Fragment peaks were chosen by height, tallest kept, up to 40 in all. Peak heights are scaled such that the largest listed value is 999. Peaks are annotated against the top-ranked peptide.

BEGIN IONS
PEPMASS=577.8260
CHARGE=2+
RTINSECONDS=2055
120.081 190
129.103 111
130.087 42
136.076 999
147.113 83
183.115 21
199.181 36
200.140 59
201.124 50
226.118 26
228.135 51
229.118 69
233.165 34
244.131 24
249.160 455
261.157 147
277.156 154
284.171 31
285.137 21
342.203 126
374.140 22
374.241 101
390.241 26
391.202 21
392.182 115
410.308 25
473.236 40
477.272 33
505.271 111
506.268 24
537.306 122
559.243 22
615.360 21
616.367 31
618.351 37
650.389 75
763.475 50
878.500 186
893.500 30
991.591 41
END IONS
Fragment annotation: 147.113 y1 | 261.157 y2 | 374.241 y3 | 537.306 y4 | 650.389 y5 | 763.475 y6 | 878.500 y7 | 991.591 y8 | 277.156 b2 | 392.182 b3 | 505.271 b4 | 618.351 b5 | 129.103 y1-H2O | 130.087 y1-NH3 | 244.131 y2-NH3 | 249.160 a2 | 477.272 a4 | 200.140 internal LN-CO | 201.124 internal LD-CO | 228.135 internal LN | 229.118 internal LD | 342.203 internal LDI | 390.241 internal IIY | 391.202 internal YLN | 136.076 imm(Y)
Candidate peptides:
  YLDIIYLNK (confidence 99%)
Mods: none | Formula: C56H87N11O15 | Precursor error: -0.7 ppm | Explained intensity: 85% | Residues whose order the peaks leave open: none

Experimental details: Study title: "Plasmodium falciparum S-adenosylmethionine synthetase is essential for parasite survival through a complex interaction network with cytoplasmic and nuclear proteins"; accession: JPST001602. Experimental condition: organism: Plasmodium falciparum; strain: NF54; extract: streptavidin pull-down of biotinylated proteins; method: nanoLC-MS/MS Orbitrap Exploris 480 DDA positive mode. Digestion of the proteins employed trypsin. The fragments were produced by HCD.